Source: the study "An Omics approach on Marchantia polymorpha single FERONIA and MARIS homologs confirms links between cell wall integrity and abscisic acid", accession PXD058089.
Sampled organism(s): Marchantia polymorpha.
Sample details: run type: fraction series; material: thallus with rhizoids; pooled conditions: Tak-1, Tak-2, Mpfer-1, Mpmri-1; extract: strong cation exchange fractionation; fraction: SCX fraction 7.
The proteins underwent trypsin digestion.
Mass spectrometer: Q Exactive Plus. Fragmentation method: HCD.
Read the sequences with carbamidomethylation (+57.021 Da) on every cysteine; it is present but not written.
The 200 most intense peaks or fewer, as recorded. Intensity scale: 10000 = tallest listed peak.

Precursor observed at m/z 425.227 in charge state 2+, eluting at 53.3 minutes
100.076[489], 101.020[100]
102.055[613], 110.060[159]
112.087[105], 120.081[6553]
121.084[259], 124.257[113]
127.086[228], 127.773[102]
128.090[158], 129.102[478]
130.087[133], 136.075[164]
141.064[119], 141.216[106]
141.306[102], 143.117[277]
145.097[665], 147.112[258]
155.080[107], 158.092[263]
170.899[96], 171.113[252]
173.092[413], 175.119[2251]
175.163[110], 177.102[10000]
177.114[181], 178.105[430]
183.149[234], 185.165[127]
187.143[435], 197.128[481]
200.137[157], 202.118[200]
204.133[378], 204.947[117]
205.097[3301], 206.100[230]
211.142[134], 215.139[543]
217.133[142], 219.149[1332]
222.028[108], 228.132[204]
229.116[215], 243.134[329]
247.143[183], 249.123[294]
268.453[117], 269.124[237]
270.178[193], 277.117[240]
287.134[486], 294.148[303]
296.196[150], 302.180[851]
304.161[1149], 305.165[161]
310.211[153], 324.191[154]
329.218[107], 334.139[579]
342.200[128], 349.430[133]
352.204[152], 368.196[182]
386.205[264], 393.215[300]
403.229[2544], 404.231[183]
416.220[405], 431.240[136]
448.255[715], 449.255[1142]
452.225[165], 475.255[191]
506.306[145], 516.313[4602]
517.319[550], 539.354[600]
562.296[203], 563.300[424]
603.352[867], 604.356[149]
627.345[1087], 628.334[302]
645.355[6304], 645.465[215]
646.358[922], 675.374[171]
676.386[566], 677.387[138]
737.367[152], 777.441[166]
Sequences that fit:
  GFELVER (99%)
PTMs: none
Chemical formula: C38H60N10O12
Intensity explained: 72%
Precursor neutral mass: 848.439 Da
Peak assignments:
| m/z | ion |
|---|---|
| 102.055 | immonium E |
| 112.087 | immonium R-NH3 |
| 120.081 | immonium F |
| 121.084 | immonium F iso1 |
| 158.092 | y1-NH3 |
| 175.119 | y1 |
| 177.102 | a2 |
| 178.105 | a2 iso1 |
| 205.097 | b2 |
| 206.100 | b2 iso1 |
| 215.139 | EL-CO internal |
| 229.116 | VE internal |
| 243.134 | EL internal |
| 249.123 | FE-CO internal |
| 277.117 | FE internal |
| 287.134 | y2-NH3 |
| 304.161 | y2 |
| 305.165 | y2 iso1 |
| 324.191 | ELV-H2O internal |
| 334.139 | b3 |
| 342.200 | ELV internal |
| 386.205 | y3-NH3 |
| 403.229 | y3 |
| 404.231 | y3 iso1 |
| 416.220 | p-H2O²⁺ |
| 516.313 | y4 |
| 517.319 | y4 iso1 |
| 627.345 | y5-H2O |
| 628.334 | y5-NH3 |
| 645.355 | y5 |
| 646.358 | y5 iso1 |